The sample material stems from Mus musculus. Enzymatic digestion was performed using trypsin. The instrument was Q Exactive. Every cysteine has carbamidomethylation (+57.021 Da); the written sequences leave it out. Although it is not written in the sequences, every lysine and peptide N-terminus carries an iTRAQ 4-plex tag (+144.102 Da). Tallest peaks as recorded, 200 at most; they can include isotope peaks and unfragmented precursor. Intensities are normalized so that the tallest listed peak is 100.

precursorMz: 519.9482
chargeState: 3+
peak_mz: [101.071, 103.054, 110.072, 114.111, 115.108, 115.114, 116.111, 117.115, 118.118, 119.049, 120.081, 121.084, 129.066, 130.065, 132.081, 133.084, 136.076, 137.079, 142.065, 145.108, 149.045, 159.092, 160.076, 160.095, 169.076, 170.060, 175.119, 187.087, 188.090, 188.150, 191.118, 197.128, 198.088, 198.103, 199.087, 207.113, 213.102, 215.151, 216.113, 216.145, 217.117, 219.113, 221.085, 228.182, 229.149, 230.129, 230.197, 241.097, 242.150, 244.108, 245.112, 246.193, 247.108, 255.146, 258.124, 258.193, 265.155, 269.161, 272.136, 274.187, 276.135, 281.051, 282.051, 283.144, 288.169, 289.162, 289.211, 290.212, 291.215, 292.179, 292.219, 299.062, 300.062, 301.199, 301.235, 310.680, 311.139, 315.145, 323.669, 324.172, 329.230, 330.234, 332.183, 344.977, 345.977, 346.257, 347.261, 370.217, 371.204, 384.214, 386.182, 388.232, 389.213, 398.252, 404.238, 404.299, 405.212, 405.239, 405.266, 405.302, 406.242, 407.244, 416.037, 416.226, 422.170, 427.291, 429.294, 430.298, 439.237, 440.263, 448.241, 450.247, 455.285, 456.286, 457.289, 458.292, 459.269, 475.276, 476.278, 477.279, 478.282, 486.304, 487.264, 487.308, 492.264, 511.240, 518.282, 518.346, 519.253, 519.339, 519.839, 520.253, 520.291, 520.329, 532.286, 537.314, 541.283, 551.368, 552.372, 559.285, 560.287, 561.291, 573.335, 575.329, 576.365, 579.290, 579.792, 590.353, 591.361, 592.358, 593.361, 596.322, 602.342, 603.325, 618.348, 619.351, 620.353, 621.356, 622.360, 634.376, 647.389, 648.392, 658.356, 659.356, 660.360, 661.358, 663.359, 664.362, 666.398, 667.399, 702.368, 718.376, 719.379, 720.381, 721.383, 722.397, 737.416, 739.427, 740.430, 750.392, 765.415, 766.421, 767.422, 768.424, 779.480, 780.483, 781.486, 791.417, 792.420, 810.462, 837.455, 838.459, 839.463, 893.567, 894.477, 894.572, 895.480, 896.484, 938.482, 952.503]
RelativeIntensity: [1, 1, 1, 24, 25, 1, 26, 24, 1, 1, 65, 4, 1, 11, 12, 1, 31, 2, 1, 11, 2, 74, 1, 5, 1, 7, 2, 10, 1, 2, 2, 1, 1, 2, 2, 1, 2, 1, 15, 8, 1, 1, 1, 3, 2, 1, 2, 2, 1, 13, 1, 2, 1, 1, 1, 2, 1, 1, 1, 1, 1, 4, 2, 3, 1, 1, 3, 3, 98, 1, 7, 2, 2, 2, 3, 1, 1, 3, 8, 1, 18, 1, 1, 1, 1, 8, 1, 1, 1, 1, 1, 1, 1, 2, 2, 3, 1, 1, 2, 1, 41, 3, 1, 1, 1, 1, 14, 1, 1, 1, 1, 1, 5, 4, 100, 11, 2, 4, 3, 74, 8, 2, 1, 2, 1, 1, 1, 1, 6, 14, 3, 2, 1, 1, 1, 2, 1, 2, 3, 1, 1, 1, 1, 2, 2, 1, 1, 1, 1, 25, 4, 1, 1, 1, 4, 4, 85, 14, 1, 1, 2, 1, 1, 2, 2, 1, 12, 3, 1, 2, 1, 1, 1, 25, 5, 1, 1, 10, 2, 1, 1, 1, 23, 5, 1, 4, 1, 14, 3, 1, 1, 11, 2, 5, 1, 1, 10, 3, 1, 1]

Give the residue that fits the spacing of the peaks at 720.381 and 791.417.
The interval measures 71.036 and matches alanine (A), residue mass 71.037.

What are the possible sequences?
ALQYFAGWADK
Probability: 99%

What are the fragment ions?
291.215 -> y_1 +K | 406.242 -> y_2 +D | 477.279 -> y_3 +A | 663.359 -> y_4 +W | 332.183 -> y_4(2+) | 720.381 -> y_5 +G | 791.417 -> y_6 +A | 938.482 -> y_7 +F | 216.145 -> b_1 +A | 329.230 -> b_2 +L | 457.289 -> b_3 +Q | 620.353 -> b_4 +Y | 767.422 -> b_5 +F | 838.459 -> b_6 +A | 895.480 -> b_7 +G | 274.187 -> y_1-NH3 | 388.232 -> y_2-H2O | 389.213 -> y_2-NH3 | 459.269 -> y_3-H2O | 323.669 -> y_4-NH3(2+) | 702.368 -> y_5-H2O | 440.263 -> b_3-NH3 | 602.342 -> b_4-H2O | 603.325 -> b_4-NH3 | 750.392 -> b_5-NH3 | 188.150 -> a_1 | 301.235 -> a_2 | 429.294 -> a_3 | 592.358 -> a_4 | 739.427 -> a_5 | 810.462 -> a_6 | 129.066 -> internal-AG | 191.118 -> internal-FA-CO | 216.113 -> internal-GW-CO | 219.113 -> internal-FA | 230.129 -> internal-WA-CO | 242.150 -> internal-LQ | 244.108 -> internal-GW | 258.124 -> internal-WA | 276.135 -> internal-FAG | 283.144 -> internal-YF-CO | 311.139 -> internal-YF | 315.145 -> internal-AGW | 386.182 -> internal-AGWA | 405.212 -> internal-LQY | 101.071 -> Q immonium | 120.081 -> F immonium | 136.076 -> Y immonium | 159.092 -> W immonium | 145.108 -> cleaved tag | 114.111 -> reporter | 115.108 -> reporter | 115.114 -> reporter | 116.111 -> reporter | 117.115 -> reporter | 118.118 -> reporter 13C | 121.084 -> F immonium 13C | 137.079 -> Y immonium 13C | 160.095 -> W immonium 13C | 217.117 -> internal-GW-CO 13C | 245.112 -> internal-GW 13C | 292.219 -> y_1 13C | 324.172 -> y_4-NH3(2+) 13C | 330.234 -> b_2 13C | 407.244 -> y_2 13C | 430.298 -> a_3 13C | 458.292 -> b_3 13C | 478.282 -> y_3 13C | 593.361 -> a_4 13C | 621.356 -> b_4 13C | 622.360 -> b_4 13C2 | 664.362 -> y_4 13C | 721.383 -> y_5 13C | 740.430 -> a_5 13C | 768.424 -> b_5 13C | 792.420 -> y_6 13C | 839.463 -> b_6 13C | 896.484 -> b_7 13C

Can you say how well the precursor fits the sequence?
Calculated m/z: 519.9483; error: -0.2 ppm.

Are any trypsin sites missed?
It has none.

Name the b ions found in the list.
b1, b2, b3, b4, b5, b6 and b7.

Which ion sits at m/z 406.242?
m/z 406.242 is labelled y_2, which refers to the last 2 residues (DK), charge 1+.